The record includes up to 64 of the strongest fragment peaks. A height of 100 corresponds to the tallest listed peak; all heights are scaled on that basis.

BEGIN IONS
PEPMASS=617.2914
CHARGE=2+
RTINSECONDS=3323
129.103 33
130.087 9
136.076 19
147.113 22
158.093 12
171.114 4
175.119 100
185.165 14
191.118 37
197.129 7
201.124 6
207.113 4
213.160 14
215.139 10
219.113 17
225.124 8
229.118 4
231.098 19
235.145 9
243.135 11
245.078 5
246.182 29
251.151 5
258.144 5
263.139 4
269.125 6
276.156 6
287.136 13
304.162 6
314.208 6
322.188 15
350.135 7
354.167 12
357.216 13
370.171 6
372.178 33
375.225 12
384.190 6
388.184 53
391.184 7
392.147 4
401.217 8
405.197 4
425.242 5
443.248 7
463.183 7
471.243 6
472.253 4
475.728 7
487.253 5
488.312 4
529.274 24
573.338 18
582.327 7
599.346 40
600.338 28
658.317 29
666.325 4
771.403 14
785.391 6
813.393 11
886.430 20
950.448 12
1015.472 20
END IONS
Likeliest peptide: AFEDIEGAPER
Certainty: 99%
Formula: C53H80N14O20
Calculated mass: 1232.5673 Da
Precursor error: +0.7 ppm
Explained intensity: 35%
Backbone bonds with an ion: 9 of 10
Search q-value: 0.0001
Protein: Transporter (A0A8R1WHV0)
Location: 55-65
Order not fixed by the main ion series: A1-F2
Peaks accounted for: 175.119 y1, 304.162 y2, 401.217 y3, 472.253 y4, 529.274 y5, 658.317 y6, 771.403 y7, 886.430 y8, 1015.472 y9, 219.113 b2, 463.183 b4, 158.093 y1-NH3, 287.136 y2-NH3, 384.190 y3-NH3, 191.118 a2, 392.147 internal-FED

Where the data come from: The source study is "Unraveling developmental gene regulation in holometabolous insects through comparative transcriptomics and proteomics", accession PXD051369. The sample analysed here came from Bombyx mori. Recorded for this sample: material: whole animal; time: pupa, day 3 post-pupation; stage: pupa. Digestion: trypsin. Note that the data were acquired on Orbitrap Exploris 480 with HCD fragmentation.